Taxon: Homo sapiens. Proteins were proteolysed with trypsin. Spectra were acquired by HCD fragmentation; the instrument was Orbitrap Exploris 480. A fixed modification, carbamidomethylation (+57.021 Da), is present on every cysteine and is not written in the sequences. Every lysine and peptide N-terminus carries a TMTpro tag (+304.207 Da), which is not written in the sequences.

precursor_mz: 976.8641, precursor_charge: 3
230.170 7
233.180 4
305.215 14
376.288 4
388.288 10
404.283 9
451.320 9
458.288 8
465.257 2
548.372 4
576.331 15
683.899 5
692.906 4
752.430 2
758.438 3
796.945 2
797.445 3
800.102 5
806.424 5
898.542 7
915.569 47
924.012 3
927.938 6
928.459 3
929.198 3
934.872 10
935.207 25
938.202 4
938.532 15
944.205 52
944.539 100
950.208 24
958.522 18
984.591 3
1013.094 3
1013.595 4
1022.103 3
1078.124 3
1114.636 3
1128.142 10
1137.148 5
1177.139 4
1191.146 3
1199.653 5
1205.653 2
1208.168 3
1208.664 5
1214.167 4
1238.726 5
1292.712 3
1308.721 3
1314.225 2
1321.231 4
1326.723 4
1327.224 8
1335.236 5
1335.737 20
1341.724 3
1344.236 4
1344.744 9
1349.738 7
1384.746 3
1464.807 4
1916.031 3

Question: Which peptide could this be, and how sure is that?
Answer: VGDTEKPEPERS(ph)PPNRK - 0.99

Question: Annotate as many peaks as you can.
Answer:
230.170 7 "?"
233.180 4 "?"
305.215 14 "cleaved tag"
376.288 4 "a1+"
388.288 10 "?"
404.283 9 "b1+"
451.320 9 "y1+"
458.288 8 "y5++"
465.257 2 "int PPNR"
548.372 4 "?"
576.331 15 "b3+"
683.899 5 "y9-H3PO4++"
692.906 4 "?"
752.430 2 "?"
758.438 3 "?"
796.945 2 "y11-H3PO4++"
797.445 3 "y11-H3PO4++ 13C"
800.102 5 "?"
806.424 5 "b5+"
898.542 7 "y5-NH3+"
915.569 47 "y5+"
924.012 3 "b11++"
927.938 6 "?"
928.459 3 "?"
929.198 3 "?"
934.872 10 "?"
935.207 25 "?"
938.202 4 "?"
938.532 15 "?"
944.205 52 "precursor-H3PO4+++"
944.539 100 "precursor-H3PO4+++ 13C"
950.208 24 "?"
958.522 18 "b12-H3PO4++"
984.591 3 "y6-H3PO4+"
1013.094 3 "y12-H3PO4++"
1013.595 4 "y12-H3PO4++ 13C"
1022.103 3 "?"
1078.124 3 "?"
1114.636 3 "?"
1128.142 10 "y14-H3PO4++"
1137.148 5 "?"
1177.139 4 "y14++"
1191.146 3 "?"
1199.653 5 "?"
1205.653 2 "?"
1208.168 3 "?"
1208.664 5 "?"
1214.167 4 "y16-H3PO4++"
1238.726 5 "b6+"
1292.712 3 "?"
1308.721 3 "?"
1314.225 2 "?"
1321.231 4 "?"
1326.723 4 "?"
1327.224 8 "?"
1335.236 5 "?"
1335.737 20 "?"
1341.724 3 "?"
1344.236 4 "?"
1344.744 9 "?"
1349.738 7 "?"
1384.746 3 "?"
1464.807 4 "b8+"
1916.031 3 "b12-H3PO4+"

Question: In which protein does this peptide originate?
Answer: Splicing factor C9orf78 (C9orf78, Q9NZ63), residues 250 to 266.